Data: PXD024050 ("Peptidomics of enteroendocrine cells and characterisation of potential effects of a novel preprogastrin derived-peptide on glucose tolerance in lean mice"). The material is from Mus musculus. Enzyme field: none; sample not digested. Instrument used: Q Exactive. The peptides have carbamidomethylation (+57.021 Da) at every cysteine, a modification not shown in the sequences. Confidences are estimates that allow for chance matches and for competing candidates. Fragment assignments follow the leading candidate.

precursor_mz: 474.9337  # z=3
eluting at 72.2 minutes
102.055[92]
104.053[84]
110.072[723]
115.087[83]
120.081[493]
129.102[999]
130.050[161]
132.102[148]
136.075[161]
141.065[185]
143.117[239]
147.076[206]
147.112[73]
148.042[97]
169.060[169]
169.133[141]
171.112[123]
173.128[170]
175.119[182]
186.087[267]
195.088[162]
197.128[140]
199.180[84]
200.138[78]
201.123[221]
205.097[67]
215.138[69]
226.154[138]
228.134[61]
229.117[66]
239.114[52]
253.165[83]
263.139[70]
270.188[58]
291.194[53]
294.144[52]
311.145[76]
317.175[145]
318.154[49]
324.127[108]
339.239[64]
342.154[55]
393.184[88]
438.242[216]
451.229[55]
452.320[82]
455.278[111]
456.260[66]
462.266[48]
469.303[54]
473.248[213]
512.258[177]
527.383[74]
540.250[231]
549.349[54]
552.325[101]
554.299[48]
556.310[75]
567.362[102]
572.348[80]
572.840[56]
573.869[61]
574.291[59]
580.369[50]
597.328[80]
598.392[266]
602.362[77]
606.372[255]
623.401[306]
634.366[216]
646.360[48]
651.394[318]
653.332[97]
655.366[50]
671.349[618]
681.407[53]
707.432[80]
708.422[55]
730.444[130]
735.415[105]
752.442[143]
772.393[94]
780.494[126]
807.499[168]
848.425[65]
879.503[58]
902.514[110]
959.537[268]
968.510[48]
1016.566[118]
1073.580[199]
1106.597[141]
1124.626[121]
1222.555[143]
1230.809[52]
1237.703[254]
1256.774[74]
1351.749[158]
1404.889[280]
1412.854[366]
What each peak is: 110.072 -> imm(H), 120.081 -> imm(F), 132.102 -> y(1), 169.060 -> b(2)-17, 186.087 -> b(2), 342.154 -> int. HGF, 393.184 -> int. PTHG, 438.242 -> b(4)-17, 455.278 -> b(4), 473.248 -> y(4), 552.325 -> b(5), 554.299 -> y(10)-17^2, 574.291 -> y(5), 623.401 -> a(6), 634.366 -> b(6)-17, 651.394 -> b(6), 653.332 -> y(6)-18, 671.349 -> y(6), 735.415 -> b(7)-17, 752.442 -> b(7), 772.393 -> y(7), 968.510 -> y(9), 1106.597 -> y(10)-18, 1124.626 -> y(10), 1237.703 -> y(11), 1351.749 -> y(12)
Match: ANLRPVTPTHGFL
Estimated probability: 0.99
Modified residues: none | Molecular formula: C65H103N19O17 | Calculated mass: 1421.7779 Da | Matched intensity: 36% | Source protein: Synemin (Synm, Q70IV5) | Position in protein: 424-436 | Protein's organism: Mus musculus | Precursor neutral mass: 1421.779 Da